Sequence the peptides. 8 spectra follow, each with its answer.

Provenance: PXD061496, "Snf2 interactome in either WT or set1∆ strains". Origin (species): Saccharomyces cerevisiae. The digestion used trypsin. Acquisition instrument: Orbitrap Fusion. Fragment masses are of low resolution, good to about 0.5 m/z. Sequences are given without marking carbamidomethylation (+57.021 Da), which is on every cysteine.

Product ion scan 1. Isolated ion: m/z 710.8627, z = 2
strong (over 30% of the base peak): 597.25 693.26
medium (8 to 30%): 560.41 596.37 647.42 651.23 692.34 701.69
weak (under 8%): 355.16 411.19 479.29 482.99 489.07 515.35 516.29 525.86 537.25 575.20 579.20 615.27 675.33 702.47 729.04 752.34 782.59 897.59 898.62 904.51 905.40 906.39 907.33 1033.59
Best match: SGEHLDLKEQHK, probability 90%
Mods: none
Precursor mass error: +0.1 ppm
From protein: Eukaryotic initiation factor 4F subunit p150 (TIF4631, P39935)
Location: 140-151
Organism: Saccharomyces cerevisiae
Precursor neutral mass: 1419.711 Da
Peak labels: {"560.41": "b10-H2O(2+)", "651.23": "y5-H2O", "701.69": "precursor-H2O(2+)", "752.34": "b7", "782.59": "y6", "897.59": "y7", "898.62": "y7 13C"}

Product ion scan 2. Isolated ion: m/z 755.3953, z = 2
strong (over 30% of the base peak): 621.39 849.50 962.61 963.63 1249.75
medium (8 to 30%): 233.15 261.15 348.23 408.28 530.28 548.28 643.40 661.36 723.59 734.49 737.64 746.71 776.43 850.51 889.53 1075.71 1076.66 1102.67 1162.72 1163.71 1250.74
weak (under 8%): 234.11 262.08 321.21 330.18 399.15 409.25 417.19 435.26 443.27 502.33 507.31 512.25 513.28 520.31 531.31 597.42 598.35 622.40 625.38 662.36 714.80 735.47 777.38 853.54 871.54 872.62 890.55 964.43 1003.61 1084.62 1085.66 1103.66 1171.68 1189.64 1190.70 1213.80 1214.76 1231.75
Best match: M[+15.9949]LSSILDINVSSSK, probability 99%
Mods: oxidation on M1
Precursor mass error: +0.3 ppm
From protein: SWI/SNF global transcription activator complex subunit SWP82 (SWP82, P43554)
Location: 382-395
Organism: Saccharomyces cerevisiae
Precursor neutral mass: 1508.776 Da
Peak labels: {"233.15": "a2", "261.15": "b2", "321.21": "y3", "330.18": "b3-H2O", "348.23": "b3", "408.28": "y4", "409.25": "y4 13C", "417.19": "b4-H2O", "435.26": "b4", "507.31": "y5", "520.31": "a5", "530.28": "b5-H2O", "548.28": "b5", "621.39": "y6", "622.40": "y6 13C", "625.38": "y12(2+)", "643.40": "b6-H2O", "661.36": "b6", "662.36": "b6 13C", "734.49": "y7", "735.47": "y7 13C", "746.71": "precursor-H2O(2+)", "776.43": "b7", "777.38": "b7 13C", "849.50": "y8", "850.51": "y8 13C", "871.54": "b8-H2O", "872.62": "b8-H2O 13C", "889.53": "b8", "890.55": "b8 13C", "962.61": "y9", "963.63": "y9 13C", "1003.61": "b9", "1075.71": "y10", "1076.66": "y10 13C", "1084.62": "b10-H2O", "1102.67": "b10", "1103.66": "b10 13C", "1162.72": "y11", "1163.71": "y11 13C", "1171.68": "b11-H2O", "1189.64": "b11", "1190.70": "b11 13C", "1231.75": "y12-H2O", "1249.75": "y12", "1250.74": "y12 13C"}

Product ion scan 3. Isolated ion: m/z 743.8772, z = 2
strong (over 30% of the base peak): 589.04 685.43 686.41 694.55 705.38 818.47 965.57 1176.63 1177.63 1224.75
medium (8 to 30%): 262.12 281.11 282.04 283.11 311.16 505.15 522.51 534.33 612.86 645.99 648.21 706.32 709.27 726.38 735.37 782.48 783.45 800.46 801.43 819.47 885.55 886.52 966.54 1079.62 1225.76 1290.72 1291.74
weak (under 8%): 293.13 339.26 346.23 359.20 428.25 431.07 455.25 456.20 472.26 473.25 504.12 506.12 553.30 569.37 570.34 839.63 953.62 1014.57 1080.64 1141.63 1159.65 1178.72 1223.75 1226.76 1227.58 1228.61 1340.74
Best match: VPNPNFLGNCNIK, probability 99%
Mods: only the fixed ones
Precursor mass error: +0.0 ppm
From protein: SWI/SNF global transcription activator complex subunit SWP82 (SWP82, P43554)
Location: 548-560
Organism: Saccharomyces cerevisiae
Precursor neutral mass: 1485.740 Da
Peak labels: {"283.11": "a3", "293.13": "b3-H2O", "311.16": "b3", "505.15": "b5-NH3", "506.12": "b5-NH3 13C", "522.51": "b5", "534.33": "y4", "589.04": "y10(2+)", "645.99": "y11(2+)", "694.55": "y12(2+)", "705.38": "y6", "706.32": "y6 13C", "782.48": "b7", "800.46": "y7-H2O", "801.43": "y7-NH3", "818.47": "y7", "819.47": "y7 13C", "839.63": "b8", "953.62": "b9", "965.57": "y8", "966.54": "y8 13C", "1079.62": "y9", "1080.64": "y9 13C", "1159.65": "y10-NH3", "1176.63": "y10", "1177.63": "y10 13C", "1227.58": "b11", "1228.61": "b11 13C", "1290.72": "y11", "1291.74": "y11 13C", "1340.74": "b12"}

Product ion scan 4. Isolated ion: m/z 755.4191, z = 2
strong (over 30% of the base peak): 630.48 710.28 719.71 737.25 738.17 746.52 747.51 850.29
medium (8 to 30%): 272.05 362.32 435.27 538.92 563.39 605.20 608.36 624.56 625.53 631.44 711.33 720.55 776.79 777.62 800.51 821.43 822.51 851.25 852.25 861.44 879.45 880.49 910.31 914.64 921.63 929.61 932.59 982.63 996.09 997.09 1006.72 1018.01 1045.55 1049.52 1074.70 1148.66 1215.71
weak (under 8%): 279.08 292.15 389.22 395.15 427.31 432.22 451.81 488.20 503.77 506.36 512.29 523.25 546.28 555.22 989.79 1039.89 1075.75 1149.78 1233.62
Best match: FVIDTLVNFVSQK, probability 90%
Mods: none
Precursor mass error: -0.2 ppm
From protein: Protein MON2 (MON2, P48563)
Location: 948-960
Organism: Saccharomyces cerevisiae
Precursor neutral mass: 1508.824 Da
Peak labels: {"362.32": "y3", "608.36": "y5", "746.52": "precursor-H2O(2+)", "821.43": "y7", "1049.52": "b9", "1148.66": "b10", "1149.78": "b10 13C"}

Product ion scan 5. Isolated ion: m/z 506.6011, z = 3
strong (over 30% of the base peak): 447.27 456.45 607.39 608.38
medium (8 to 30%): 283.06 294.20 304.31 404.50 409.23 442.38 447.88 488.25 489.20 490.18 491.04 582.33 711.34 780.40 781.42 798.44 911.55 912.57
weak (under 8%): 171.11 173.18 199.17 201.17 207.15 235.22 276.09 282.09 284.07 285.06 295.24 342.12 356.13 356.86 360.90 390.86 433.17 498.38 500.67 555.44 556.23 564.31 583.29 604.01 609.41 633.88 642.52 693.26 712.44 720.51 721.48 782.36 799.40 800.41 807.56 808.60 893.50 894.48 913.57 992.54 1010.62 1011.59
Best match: FSSFIESIVVDFK, probability 99%
Mods: none
Precursor mass error: +0.1 ppm
From protein: Transcription regulatory protein SNF12 (SNF12, P53628)
Location: 178-190
Organism: Saccharomyces cerevisiae
Precursor neutral mass: 1516.781 Da
Peak labels: {"235.22": "b2", "294.20": "y2", "304.31": "y5(2+) or b3-H2O", "356.13": "b6(2+)", "360.90": "y6(2+)", "390.86": "b7-H2O(2+)", "404.50": "y7(2+)", "409.23": "y3", "447.27": "b8-H2O(2+)", "456.45": "b8(2+)", "555.44": "b10(2+)", "582.33": "b5", "583.29": "b5 13C", "604.01": "b11-H2O(2+)", "607.39": "y5", "608.38": "y5 13C", "711.34": "b6", "712.44": "b6 13C", "720.51": "y6", "721.48": "y6 13C", "780.40": "b7-H2O", "781.42": "b7-H2O 13C", "798.44": "b7", "799.40": "b7 13C", "807.56": "y7", "808.60": "y7 13C", "893.50": "b8-H2O", "894.48": "b8-H2O 13C", "911.55": "b8", "912.57": "b8 13C", "1010.62": "b9", "1011.59": "b9 13C"}

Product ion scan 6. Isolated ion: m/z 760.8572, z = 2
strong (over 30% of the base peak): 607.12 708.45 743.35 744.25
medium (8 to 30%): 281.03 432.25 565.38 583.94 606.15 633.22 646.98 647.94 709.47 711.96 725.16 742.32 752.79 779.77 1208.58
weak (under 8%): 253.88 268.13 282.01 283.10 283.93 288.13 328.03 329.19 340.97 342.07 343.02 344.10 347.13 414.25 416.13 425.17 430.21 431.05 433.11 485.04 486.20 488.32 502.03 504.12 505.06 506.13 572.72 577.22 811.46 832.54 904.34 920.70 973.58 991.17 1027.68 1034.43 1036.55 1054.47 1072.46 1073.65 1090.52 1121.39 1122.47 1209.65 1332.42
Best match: VDMSDVGDVPM[+15.9949]ALR, probability 90%
Mods: oxidation on M11
Precursor mass error: -0.8 ppm
From protein: Bud site selection protein 6 (BUD6, P41697)
Location: 79-92
Organism: Saccharomyces cerevisiae
Precursor neutral mass: 1519.700 Da
Peak labels: {"288.13": "y2", "328.03": "b3-H2O", "488.32": "y4-H2O", "506.13": "y4", "646.98": "b6", "752.79": "precursor-NH3(2+)", "973.58": "y9"}

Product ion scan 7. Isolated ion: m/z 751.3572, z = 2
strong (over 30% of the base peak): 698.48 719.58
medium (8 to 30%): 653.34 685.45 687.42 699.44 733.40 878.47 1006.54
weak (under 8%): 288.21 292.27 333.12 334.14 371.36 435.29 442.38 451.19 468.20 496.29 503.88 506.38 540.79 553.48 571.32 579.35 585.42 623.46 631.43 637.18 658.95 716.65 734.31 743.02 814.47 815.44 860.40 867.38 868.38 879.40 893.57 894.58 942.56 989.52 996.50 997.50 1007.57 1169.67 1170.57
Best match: ANFYKENEAM[+15.9949]LR, probability 90%
Mods: oxidation on M10
Precursor mass error: -2.2 ppm
From protein: Transcription regulatory protein SNF12 (SNF12, P53628)
Location: 543-554
Organism: Saccharomyces cerevisiae
Precursor neutral mass: 1500.700 Da
Peak labels: {"288.21": "y2", "333.12": "b3", "435.29": "y3", "468.20": "a4", "496.29": "b4", "503.88": "y8(2+)", "506.38": "y4", "585.42": "y9(2+)", "658.95": "y10(2+)", "878.47": "y7", "879.40": "y7 13C", "996.50": "b8", "997.50": "b8 13C", "1006.54": "y8", "1007.57": "y8 13C", "1169.67": "y9", "1170.57": "y9 13C"}

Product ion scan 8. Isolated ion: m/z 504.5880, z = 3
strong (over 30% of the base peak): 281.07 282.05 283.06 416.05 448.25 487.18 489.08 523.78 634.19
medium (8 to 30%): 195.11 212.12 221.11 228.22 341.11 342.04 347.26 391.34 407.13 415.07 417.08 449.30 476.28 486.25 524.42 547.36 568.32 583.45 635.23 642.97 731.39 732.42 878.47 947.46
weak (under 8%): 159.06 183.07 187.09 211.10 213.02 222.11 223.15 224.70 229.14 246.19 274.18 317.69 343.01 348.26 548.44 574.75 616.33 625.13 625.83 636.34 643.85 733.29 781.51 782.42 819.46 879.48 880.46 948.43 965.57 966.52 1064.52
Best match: LNPNEYFSVTTAR, probability 99%
Mods: none
Precursor mass error: +0.4 ppm
From protein: SWI/SNF complex subunit SWI3 (SWI3, P32591)
Location: 356-368
Organism: Saccharomyces cerevisiae
Precursor neutral mass: 1510.742 Da
Peak labels: {"211.10": "b2-NH3", "224.70": "y4(2+)", "228.22": "b2", "246.19": "y2", "274.18": "y5(2+)", "317.69": "y6(2+)", "347.26": "y3", "391.34": "y7(2+)", "448.25": "y4", "449.30": "y4 13C", "523.78": "b9-H2O(2+)", "547.36": "y5", "548.44": "y5 13C", "568.32": "b5", "583.45": "b10(2+)", "616.33": "y6-H2O", "634.19": "b11(2+)", "642.97": "y11(2+)", "731.39": "b6", "732.42": "b6 13C", "781.51": "y7", "782.42": "y7 13C", "878.47": "b7", "879.48": "b7 13C", "947.46": "b8-H2O", "965.57": "b8", "966.52": "b8 13C", "1064.52": "b9"}